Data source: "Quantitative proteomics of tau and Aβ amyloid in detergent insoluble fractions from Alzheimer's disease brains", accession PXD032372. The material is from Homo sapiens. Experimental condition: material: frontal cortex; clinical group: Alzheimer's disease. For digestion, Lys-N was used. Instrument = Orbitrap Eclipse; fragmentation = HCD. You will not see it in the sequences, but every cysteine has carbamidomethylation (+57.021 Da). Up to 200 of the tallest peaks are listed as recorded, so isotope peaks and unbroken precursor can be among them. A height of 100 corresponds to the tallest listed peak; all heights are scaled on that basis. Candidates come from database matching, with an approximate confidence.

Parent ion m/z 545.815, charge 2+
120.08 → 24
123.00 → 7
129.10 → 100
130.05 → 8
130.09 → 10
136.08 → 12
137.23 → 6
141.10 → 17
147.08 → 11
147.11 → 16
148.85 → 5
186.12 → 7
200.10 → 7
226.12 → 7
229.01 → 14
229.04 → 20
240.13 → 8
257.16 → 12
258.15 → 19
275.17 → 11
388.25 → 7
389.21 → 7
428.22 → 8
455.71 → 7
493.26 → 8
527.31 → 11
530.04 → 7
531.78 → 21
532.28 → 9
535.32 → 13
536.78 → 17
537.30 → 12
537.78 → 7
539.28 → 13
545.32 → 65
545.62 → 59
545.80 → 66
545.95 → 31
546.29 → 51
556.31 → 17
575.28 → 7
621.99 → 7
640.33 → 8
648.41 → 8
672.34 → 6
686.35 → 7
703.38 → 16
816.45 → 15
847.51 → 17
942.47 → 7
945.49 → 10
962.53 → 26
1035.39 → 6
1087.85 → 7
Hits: {"KDAQIFIQK": "50%", "KDAQLFIQK": "50%"}
Precursor neutral mass: 1089.615 Da
Peak identities, taking the likeliest candidate: 120.08 [imm F], 129.10 [y1-H2O], 130.09 [y1-NH3], 147.11 [y1], 226.12 [b2-H2O], 257.16 [y2-H2O], 258.15 [y2-NH3], 275.17 [y2], 388.25 [y3], 535.32 [y4], 537.30 [precursor-NH3^2], 539.28 [b5-NH3], 556.31 [b5], 648.41 [y5], 686.35 [b6-NH3], 703.38 [b6], 816.45 [b7], 847.51 [y7], 945.49 [y8-NH3], 962.53 [y8]